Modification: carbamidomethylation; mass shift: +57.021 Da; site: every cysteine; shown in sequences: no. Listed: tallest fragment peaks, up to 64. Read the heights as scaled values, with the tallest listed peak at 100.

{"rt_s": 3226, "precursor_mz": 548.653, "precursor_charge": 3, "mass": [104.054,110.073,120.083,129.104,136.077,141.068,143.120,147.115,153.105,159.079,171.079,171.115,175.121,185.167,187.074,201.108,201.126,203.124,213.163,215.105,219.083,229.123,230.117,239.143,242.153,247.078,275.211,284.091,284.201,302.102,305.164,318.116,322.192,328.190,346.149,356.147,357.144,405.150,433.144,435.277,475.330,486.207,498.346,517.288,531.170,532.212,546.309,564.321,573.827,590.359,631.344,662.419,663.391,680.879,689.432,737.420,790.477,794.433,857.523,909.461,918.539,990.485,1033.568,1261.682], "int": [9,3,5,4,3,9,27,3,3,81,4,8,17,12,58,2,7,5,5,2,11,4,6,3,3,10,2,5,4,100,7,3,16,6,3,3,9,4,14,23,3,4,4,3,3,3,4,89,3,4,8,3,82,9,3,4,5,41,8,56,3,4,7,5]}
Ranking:
1. GIIVDIDQTVDSIKK [probable]
Molecular formula: C72H126N18O25
Intensity explained: 12%
Bonds covered: 12 of 14
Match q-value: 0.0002
Taxon: Carnobacterium maltaromaticum
Precursor neutral mass: 1642.937 Da
Peak identities:
129.104  y1-H2O
143.120  a2
147.115  y1
153.105  b2-H2O
171.115  b2
275.211  y2
284.201  b3
475.330  y4
517.288  y9++
573.827  y10++
590.359  y5
631.344  y11++
680.879  y12++
689.432  y6
737.420  y13++
790.477  y7
918.539  y8
1033.568  y9
1261.682  y11

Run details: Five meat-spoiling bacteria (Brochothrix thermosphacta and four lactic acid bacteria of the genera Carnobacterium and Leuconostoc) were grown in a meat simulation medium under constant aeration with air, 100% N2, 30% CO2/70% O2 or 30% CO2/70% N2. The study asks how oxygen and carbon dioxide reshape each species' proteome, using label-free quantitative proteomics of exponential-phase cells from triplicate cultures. Conditions of this sample: material: bacterial cells; medium: meat simulation medium; time: exponential growth phase. Digest: trypsin. Fragment spectra were generated by HCD and measured on Q Exactive HF-X.